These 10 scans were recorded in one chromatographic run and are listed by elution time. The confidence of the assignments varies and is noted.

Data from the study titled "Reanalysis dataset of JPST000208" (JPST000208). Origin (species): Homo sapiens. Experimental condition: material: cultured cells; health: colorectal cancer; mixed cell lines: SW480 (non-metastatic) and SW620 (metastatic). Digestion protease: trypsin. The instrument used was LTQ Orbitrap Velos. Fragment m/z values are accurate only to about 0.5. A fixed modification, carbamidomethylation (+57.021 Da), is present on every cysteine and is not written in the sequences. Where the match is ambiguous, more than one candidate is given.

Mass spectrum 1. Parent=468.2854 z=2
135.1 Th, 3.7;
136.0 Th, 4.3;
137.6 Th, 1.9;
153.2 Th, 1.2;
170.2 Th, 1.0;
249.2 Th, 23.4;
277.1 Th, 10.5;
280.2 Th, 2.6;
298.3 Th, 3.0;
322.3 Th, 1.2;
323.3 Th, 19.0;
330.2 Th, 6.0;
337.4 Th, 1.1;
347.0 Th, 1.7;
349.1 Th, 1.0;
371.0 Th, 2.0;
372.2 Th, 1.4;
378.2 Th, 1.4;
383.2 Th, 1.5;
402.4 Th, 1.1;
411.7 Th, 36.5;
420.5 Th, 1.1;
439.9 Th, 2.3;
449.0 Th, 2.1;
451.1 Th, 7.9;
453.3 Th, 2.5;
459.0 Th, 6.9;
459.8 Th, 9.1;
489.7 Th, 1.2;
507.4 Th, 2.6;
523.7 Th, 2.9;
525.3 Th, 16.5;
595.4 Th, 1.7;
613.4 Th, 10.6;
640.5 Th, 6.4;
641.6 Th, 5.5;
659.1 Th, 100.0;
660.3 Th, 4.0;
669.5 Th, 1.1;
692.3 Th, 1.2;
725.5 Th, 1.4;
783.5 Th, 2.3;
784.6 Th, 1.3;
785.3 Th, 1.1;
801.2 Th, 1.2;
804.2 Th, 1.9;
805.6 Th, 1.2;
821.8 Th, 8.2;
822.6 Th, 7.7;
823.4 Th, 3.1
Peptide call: no peptide assigned

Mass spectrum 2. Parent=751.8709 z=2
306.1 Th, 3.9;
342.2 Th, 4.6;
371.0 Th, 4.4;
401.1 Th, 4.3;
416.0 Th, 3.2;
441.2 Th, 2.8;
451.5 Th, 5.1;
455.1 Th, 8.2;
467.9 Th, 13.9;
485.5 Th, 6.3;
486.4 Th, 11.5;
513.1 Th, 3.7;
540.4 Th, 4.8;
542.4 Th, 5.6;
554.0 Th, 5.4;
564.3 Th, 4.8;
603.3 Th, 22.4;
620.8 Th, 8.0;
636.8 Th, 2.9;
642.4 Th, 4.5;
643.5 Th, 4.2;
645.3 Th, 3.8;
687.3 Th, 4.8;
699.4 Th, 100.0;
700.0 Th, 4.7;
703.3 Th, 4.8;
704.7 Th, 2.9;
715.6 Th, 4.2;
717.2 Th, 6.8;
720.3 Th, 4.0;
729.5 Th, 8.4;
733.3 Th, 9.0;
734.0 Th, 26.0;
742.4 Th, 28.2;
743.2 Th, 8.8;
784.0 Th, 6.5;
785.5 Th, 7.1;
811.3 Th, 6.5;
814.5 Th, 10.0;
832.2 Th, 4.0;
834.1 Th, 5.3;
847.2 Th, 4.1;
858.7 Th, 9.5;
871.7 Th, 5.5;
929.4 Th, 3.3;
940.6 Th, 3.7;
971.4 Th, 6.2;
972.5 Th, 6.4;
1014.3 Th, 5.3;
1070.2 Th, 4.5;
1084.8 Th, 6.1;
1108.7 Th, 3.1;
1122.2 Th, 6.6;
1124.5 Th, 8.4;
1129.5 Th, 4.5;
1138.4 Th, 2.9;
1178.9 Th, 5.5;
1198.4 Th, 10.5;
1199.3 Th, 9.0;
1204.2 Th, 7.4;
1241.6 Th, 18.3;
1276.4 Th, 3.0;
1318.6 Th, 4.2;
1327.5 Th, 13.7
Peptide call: not identified

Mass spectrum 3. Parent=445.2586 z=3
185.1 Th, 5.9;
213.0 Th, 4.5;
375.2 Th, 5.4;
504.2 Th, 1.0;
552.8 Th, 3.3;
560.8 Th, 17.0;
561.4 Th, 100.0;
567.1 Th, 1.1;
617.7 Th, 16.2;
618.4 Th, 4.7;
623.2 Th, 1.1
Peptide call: no confident match

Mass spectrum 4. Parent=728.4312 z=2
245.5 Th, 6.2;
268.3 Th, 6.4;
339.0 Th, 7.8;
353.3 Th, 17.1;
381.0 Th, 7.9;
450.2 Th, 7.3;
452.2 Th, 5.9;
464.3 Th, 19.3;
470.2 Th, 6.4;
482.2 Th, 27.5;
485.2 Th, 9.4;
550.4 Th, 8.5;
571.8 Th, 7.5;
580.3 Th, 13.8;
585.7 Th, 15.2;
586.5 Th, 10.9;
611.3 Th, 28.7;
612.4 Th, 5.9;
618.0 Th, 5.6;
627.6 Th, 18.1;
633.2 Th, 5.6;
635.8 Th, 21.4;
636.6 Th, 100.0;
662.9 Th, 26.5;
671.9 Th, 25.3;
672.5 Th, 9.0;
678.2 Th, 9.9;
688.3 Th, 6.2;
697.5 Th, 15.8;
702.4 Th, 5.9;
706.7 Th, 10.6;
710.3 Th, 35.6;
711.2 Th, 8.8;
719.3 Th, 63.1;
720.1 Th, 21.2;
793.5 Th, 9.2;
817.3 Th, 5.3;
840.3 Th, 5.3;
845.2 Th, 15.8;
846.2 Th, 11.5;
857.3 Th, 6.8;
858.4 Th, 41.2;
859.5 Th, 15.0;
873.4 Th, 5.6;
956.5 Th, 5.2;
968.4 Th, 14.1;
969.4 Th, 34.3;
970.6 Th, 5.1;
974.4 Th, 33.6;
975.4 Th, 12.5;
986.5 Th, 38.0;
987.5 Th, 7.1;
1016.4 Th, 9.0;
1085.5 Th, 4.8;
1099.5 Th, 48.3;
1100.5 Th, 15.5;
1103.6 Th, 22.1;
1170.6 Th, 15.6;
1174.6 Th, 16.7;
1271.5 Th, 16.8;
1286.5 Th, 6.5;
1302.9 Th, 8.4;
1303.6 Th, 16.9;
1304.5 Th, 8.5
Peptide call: no confident match

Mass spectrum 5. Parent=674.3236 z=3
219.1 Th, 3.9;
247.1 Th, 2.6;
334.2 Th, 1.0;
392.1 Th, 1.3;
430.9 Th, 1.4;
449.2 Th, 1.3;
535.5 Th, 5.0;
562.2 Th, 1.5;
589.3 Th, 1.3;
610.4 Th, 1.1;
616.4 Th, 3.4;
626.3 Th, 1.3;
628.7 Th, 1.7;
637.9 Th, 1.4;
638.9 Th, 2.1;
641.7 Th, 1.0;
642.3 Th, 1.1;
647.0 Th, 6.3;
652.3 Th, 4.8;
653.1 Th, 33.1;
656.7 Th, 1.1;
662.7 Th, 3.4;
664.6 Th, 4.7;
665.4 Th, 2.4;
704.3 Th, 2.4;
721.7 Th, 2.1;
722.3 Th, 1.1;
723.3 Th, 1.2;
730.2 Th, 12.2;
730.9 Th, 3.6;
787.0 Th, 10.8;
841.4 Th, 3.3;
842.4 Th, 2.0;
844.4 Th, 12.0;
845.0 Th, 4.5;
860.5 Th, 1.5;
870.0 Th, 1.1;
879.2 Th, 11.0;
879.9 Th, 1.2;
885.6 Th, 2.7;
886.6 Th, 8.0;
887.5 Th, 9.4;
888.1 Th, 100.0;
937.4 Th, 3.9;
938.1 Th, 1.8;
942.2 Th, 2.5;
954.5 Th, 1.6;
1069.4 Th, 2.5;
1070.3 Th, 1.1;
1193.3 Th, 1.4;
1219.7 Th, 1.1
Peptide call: unidentified

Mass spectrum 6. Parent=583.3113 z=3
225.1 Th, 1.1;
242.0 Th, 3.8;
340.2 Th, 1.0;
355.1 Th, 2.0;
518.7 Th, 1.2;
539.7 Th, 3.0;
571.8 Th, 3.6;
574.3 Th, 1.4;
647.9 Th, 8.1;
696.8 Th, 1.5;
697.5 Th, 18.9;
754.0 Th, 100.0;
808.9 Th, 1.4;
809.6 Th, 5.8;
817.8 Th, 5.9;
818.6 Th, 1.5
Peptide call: none found

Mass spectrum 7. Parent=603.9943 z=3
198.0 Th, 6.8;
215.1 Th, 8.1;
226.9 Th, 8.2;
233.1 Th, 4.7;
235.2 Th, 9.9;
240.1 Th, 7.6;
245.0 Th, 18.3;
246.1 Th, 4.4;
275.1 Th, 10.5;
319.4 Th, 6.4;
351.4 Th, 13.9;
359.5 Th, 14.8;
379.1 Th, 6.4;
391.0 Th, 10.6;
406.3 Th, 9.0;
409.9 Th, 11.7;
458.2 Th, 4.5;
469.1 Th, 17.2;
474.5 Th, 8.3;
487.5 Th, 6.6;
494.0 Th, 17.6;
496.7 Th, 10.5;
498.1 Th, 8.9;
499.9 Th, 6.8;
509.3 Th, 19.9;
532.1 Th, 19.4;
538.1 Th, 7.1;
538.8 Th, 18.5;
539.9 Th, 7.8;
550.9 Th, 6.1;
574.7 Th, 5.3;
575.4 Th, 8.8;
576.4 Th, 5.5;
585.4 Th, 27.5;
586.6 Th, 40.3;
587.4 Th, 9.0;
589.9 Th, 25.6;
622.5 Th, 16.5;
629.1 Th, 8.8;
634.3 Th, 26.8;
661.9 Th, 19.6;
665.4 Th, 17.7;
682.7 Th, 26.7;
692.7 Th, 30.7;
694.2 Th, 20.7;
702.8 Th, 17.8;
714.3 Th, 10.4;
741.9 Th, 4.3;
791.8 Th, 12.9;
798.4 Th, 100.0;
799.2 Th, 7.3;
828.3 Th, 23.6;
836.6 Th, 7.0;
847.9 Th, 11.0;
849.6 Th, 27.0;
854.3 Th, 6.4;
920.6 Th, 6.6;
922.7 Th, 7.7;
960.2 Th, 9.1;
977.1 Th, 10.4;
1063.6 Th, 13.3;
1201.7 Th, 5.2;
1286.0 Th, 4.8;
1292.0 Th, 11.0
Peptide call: not identified

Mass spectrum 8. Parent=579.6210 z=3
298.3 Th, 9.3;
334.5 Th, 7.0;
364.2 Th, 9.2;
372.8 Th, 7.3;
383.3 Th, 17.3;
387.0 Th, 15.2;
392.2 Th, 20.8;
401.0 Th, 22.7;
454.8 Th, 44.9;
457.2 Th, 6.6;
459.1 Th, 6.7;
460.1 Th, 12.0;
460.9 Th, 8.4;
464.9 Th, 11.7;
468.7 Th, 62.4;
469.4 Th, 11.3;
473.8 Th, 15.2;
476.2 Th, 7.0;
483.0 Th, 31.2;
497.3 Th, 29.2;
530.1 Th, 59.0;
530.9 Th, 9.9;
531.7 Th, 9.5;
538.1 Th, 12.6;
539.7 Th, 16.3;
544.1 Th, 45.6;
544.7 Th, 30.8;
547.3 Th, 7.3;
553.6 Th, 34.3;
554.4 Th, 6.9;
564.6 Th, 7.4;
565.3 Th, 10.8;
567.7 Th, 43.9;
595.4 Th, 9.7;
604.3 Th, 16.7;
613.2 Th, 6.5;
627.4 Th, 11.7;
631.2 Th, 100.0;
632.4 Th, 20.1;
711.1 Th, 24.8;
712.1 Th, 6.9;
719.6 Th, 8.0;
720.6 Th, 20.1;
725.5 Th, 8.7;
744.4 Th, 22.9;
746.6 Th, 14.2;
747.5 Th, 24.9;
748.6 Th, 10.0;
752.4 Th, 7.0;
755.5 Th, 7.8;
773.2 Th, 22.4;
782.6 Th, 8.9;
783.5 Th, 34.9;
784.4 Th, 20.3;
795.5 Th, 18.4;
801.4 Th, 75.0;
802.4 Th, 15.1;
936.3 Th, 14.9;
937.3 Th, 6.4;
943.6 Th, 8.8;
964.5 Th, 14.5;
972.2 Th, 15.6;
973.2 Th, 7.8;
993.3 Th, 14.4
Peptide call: unassigned

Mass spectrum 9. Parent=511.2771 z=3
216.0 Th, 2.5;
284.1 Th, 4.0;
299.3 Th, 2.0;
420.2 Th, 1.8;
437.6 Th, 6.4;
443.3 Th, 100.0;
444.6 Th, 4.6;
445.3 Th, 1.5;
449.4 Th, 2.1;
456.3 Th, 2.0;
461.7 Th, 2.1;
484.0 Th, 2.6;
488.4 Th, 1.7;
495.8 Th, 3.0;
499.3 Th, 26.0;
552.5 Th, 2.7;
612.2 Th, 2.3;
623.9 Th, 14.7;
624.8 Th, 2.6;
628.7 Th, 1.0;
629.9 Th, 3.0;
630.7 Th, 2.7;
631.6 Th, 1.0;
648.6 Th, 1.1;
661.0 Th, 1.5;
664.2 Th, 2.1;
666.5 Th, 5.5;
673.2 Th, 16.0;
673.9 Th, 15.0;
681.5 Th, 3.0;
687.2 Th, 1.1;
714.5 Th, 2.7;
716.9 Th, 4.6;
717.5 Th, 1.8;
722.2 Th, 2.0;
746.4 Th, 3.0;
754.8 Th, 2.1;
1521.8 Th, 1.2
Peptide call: unassigned

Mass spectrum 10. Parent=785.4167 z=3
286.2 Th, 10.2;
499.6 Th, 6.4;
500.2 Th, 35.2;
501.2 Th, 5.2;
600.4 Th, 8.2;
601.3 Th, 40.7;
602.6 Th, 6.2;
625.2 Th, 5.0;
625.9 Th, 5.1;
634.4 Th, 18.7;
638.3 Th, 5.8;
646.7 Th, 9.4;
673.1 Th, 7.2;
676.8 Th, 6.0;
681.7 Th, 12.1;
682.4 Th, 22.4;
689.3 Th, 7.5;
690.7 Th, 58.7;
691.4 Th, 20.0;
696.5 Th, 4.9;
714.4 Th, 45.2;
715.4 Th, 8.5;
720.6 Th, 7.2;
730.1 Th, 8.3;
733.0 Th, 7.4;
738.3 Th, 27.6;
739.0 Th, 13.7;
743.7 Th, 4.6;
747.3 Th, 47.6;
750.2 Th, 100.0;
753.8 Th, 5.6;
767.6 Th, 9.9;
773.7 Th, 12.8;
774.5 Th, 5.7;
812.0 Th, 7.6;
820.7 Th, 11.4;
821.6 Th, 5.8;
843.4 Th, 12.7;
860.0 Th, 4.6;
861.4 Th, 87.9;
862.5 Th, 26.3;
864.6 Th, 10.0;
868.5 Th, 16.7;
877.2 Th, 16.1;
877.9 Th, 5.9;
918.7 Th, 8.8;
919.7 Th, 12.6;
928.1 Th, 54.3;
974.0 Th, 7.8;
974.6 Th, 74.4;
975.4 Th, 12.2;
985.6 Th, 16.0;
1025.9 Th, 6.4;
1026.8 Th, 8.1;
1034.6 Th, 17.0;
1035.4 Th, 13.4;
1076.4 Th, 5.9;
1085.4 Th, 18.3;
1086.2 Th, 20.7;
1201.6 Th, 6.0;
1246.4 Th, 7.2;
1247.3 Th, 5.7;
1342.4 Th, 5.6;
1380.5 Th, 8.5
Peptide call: unassigned